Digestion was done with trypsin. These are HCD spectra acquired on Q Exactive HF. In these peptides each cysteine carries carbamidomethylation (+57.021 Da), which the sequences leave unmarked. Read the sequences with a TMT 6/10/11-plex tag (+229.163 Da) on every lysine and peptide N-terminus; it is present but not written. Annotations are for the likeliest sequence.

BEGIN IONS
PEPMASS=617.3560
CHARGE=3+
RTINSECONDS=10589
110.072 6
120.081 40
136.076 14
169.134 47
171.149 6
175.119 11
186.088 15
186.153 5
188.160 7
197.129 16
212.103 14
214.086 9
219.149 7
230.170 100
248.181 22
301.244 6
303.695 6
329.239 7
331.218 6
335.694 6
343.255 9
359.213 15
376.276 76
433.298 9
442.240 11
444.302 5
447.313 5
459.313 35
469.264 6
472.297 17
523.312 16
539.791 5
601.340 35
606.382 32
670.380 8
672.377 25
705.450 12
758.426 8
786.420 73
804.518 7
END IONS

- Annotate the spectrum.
  y1 +K (376.276) | y2 +M(ox) (523.312) | y3 +F (670.380) | y3++ (335.694) | b1 +E (359.213) | b2 +I (472.297) | b3 +E (601.340) | b4 +A (672.377) | b5 +N (786.420) | y2-CH4SO (459.313) | y3-CH4SO (606.382) | y3-CH4SO++ (303.695) | y4-CH4SO (705.450) | y5-CH4SO (804.518) | a1 (331.218) | a2 (444.302) | a5 (758.426) | internal-PV-CO (169.134) | internal-AN (186.088) | internal-PV (197.129) | internal-NP (212.103) | immonium F (120.081) | whole tag (230.170)

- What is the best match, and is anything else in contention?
  EIEANPVVVFM(ox)K
ID confidence: secure, 99%

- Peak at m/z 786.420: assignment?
  The peak at m/z 786.420 belongs to b5, i.e. the first 5 residues (EIEAN), charge 1+.

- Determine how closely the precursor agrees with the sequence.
  Using the theoretical m/z of 617.3548, one obtains an error of +2.0 ppm.

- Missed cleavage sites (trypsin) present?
  None were missed.

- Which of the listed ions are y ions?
  y1, y2 and y3.